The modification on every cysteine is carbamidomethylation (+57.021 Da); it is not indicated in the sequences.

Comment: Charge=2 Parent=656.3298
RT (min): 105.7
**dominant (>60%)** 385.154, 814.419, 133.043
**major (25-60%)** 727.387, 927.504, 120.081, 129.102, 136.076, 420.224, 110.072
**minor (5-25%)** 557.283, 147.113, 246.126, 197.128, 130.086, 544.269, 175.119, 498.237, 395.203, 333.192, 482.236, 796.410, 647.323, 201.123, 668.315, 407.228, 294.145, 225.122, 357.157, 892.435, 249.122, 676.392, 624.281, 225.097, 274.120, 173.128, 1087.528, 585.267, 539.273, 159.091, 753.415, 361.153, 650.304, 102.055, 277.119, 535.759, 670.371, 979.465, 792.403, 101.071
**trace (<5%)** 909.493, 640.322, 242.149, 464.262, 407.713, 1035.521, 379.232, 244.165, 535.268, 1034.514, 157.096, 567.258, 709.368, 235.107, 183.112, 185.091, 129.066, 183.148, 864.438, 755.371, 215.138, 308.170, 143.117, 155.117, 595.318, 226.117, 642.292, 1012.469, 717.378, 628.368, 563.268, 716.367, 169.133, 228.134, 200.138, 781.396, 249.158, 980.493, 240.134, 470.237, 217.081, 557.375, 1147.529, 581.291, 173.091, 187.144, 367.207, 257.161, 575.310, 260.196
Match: [-17.0265]-QICLSGLHSWK (prob. 0.99)
PTMs: cyclisation to pyroglutamate on the N-terminus; Chemical formula: C59H90N16O16S; Error: +0.7 ppm; Share of listed intensity explained: 72%; Backbone bonds with an ion: 9 of 10; Source protein: Carnitine O-palmitoyltransferase 1, liver isoform (Cpt1a, P97742); Protein positions: 30-40
Peaks accounted for:
101.071: immonium Q
110.072: immonium H
129.102: y1-H2O
130.086: y1-NH3
133.043: immonium C(cam)
147.113: y1
159.091: immonium W
173.128: internal-LS-CO
183.112: internal-LS-H2O
197.128: a2
201.123: internal-LS
225.097: internal-HS
225.122: b2
246.126: internal-IC-CO
274.120: internal-IC
308.170: internal-GLH
333.192: y2
357.157: a3
361.153: internal-CLS
385.154: b3
395.203: internal-SGLH
407.713: y7 2+
420.224: y3
464.262: y8 2+
498.237: b4
535.268: y9-H2O 2+
535.759: y9-NH3 2+
539.273: y4-H2O
544.269: y9 2+
557.283: y4
567.258: b5-H2O
585.267: b5
624.281: b6-H2O
642.292: b6
647.323: p-H2O 2+
670.371: y5
727.387: y6
755.371: b7
796.410: y7-H2O
814.419: y7
864.438: a8
892.435: b8
909.493: y8-H2O
927.504: y8
979.465: b9
1087.528: y9
1147.529: b10-H2O

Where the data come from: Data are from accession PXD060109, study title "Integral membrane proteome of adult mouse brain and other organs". Sample: Mus musculus. Sample details: genotype: wild type; material: bladder; extract: integral membrane fraction (carbonate-extracted); time: adult. Proteolytic enzyme: trypsin.